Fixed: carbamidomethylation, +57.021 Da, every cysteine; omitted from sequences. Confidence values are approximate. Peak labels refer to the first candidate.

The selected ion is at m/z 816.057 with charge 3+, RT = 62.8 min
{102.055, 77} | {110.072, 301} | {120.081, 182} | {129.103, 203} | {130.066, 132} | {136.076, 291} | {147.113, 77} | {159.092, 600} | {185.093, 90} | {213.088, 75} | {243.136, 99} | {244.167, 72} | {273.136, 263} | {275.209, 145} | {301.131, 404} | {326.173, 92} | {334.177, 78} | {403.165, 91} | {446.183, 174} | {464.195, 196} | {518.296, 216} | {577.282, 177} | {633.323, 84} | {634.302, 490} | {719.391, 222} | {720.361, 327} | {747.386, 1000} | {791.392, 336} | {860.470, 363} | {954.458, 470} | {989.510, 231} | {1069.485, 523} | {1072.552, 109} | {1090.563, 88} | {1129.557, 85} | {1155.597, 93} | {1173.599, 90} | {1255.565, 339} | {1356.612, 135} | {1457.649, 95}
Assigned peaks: [(147.113, "y1"), (275.209, "y2"), (518.296, "y4"), (633.323, "y5"), (720.361, "y6"), (791.392, "y7"), (954.458, "y8"), (1069.485, "y9"), (1255.565, "y10"), (1356.612, "y11"), (1457.649, "y12"), (301.131, "b2"), (464.195, "b3"), (577.282, "b4"), (634.302, "b5"), (747.386, "b6"), (860.470, "b7"), (989.510, "b8"), (1090.563, "b9"), (129.103, "y1-H2O"), (446.183, "b3-H2O"), (1072.552, "b9-H2O"), (1173.599, "b10-H2O"), (273.136, "a2"), (719.391, "a6"), (243.136, "internal IE"), (334.177, "internal YIG"), (403.165, "internal TWD"), (102.055, "Imm-E"), (110.072, "Imm-H"), (136.076, "Imm-Y"), (159.092, "Imm-W")]
Suggested sequence: HYYIGIIETTWDYASDNEKK
Match confidence: high
Next best: none found
Molecular formula: C112H160N26O36; Share of listed intensity explained: 91%; Bonds covered: 17 of 19; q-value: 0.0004; Observed mass: 2445.149 Da; Order not shown by the fragments: H1-Y2, N17-E18

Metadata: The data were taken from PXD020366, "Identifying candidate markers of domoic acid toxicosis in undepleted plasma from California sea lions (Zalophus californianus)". The biological material was derived from Zalophus californianus. Recorded for this sample: material: plasma, undepleted. The sample was digested using trypsin. Instrument for these spectra: Orbitrap Fusion Lumos.